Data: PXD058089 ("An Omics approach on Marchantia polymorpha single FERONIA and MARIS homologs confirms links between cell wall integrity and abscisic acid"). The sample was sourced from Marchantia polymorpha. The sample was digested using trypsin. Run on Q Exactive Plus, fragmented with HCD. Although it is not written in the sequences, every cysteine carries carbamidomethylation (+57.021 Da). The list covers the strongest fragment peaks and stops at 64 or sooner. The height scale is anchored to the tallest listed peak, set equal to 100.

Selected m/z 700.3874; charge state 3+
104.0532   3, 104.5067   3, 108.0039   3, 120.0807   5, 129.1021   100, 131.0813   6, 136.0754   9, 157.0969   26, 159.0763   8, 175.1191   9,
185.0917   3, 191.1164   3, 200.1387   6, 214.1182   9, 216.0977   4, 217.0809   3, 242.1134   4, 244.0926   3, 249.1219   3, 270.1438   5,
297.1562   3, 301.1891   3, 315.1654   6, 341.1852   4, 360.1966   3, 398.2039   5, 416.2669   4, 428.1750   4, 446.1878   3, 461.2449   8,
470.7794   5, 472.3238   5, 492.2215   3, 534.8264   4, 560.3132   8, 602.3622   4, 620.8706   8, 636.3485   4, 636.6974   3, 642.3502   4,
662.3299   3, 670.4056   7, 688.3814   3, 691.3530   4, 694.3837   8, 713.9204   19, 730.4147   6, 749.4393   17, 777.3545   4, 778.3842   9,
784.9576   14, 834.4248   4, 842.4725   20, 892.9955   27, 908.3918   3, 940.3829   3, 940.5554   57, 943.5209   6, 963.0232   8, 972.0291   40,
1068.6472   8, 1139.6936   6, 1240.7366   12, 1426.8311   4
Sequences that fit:
1. GVGTTDAASVTAKPIQSVLQR, 0.99
Modifications: none | Precursor error: +1.0 ppm | Intensity explained: 78% | Backbone bonds with an ion: 15 of 20 | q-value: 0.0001 | Residues whose order the peaks leave open: G1-V2, P14-I15, S17-Q20
What each peak is: {"129.1021": "a2+", "131.0813": "internal GT-CO", "157.0969": "b2+", "159.0763": "internal GT", "175.1191": "y1+", "200.1387": "internal AK", "214.1182": "b3+", "216.0977": "internal QS", "217.0809": "internal TD", "297.1562": "b4-H2O+", "301.1891": "internal TAK", "315.1654": "b4+", "398.2039": "b5-H2O+", "470.7794": "y8++", "534.8264": "y9++", "602.3622": "y5+", "620.8706": "y11++", "670.4056": "y12++", "694.3837": "prec-H2O+++", "713.9204": "y13++", "730.4147": "y6+", "749.4393": "y14++", "784.9576": "y15++", "842.4725": "y16++", "892.9955": "y17++", "940.5554": "y8+", "943.5209": "y18++", "963.0232": "b20++", "972.0291": "y19++", "1068.6472": "y9+", "1139.6936": "y10+", "1240.7366": "y11+", "1426.8311": "y13+"}